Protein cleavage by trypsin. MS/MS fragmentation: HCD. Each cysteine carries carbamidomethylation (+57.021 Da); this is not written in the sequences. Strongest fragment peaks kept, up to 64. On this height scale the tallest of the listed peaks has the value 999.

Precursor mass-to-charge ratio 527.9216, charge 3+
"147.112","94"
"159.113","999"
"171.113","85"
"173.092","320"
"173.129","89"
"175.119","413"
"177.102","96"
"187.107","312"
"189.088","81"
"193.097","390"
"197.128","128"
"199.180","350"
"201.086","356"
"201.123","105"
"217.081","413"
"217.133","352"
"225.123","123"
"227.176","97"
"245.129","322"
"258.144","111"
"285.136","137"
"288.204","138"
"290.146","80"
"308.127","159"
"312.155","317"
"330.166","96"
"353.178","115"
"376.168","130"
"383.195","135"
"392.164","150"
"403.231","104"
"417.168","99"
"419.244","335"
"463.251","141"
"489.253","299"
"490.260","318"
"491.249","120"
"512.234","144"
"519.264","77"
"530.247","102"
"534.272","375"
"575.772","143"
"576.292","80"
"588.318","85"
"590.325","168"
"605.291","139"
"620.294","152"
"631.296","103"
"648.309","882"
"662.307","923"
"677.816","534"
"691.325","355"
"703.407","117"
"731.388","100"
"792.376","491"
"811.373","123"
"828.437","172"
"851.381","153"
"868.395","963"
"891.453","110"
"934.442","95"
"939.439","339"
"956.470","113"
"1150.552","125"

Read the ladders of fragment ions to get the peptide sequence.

For precursor m/z 527.9216 and charge 3+: neutral mass 1580.743 Da.

y-ion series, C-terminus onward, starting at 19.018 (water plus a proton):
y1 175.119: +156.101 = R
y2 288.204: +113.085 = L/I
y3 419.244: +131.040 = M
y4 534.272: +115.028 = D
y5 648.309: +114.037 = N
y6 811.373: +163.064 = Y
y7 868.395: +57.022 = G
y8 939.439: +71.044 = A
Gap from the last y ion to MH+: 642.31 = residues not identified by this step

b series, read from the N-terminus, starting from a proton (1.007):
b2 201.086: +200.079 = possibly A + E
b? 530.247: +329.161 = residues not identified by this step
b? 934.442: +404.195 = residues not identified by this step

Between the cleavages of b 530.247 and y 939.439, by the precursor mass: 113.07 = L/I

That gives {200.079}{329.161}LAGYNDMLR; these steps do not settle the rest. Read L as L or I.

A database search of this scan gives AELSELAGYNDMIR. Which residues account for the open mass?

- AE: calculated 200.080, observed 200.079
- LSE: calculated 329.159, observed 329.161
The whole peptide comes to 1580.750 Da, against 1580.743 measured.

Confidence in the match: very likely
Fragment assignments: 173.092 a2, 175.119 y1, 201.086 b2, 288.204 y2, 312.155 int ELS-H2O, 330.166 int ELS, 383.195 b4-H2O, 419.244 y3, 512.234 b5-H2O, 530.247 b5, 534.272 y4, 631.296 y5-NH3, 648.309 y5, 811.373 y6, 851.381 y7-NH3, 868.395 y7, 934.442 b9, 939.439 y8